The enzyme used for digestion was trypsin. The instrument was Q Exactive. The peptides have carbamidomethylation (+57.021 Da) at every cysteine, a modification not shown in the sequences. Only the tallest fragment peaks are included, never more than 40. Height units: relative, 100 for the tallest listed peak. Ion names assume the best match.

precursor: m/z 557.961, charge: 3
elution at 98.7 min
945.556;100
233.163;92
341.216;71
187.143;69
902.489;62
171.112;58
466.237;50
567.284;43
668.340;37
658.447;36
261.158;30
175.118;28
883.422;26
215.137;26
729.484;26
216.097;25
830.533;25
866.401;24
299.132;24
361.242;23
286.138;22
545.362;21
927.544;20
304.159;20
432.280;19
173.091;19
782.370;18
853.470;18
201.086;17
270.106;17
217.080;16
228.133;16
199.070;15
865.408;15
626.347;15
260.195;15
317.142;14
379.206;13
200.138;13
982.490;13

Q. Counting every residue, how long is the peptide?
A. 15 residues long.

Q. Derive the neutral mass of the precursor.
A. 1670.861 Da, where the mass equals 3 times (m/z − 1.00728).

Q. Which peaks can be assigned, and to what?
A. 175.118 -> y1 | 233.163 -> a2 | 261.158 -> b2 | 299.132 -> internal SQT-H2O | 317.142 -> internal SQT | 379.206 -> y3 | 466.237 -> y4 | 567.284 -> y5 | 782.370 -> y7 | 865.408 -> y8-H2O | 866.401 -> y8-NH3 | 883.422 -> y8 | 982.490 -> y9

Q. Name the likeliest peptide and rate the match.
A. IFSQTLVTNTTSFGR
Est. probability: 0.99

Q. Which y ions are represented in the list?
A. y1, y3, y4, y5, y7, y8 and y9.

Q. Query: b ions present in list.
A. b2.

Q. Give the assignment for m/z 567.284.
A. The ion y5 gives the peak at m/z 567.284; it corresponds to the last 5 residues (TSFGR), charge 1+.

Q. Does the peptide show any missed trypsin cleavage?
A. There are none.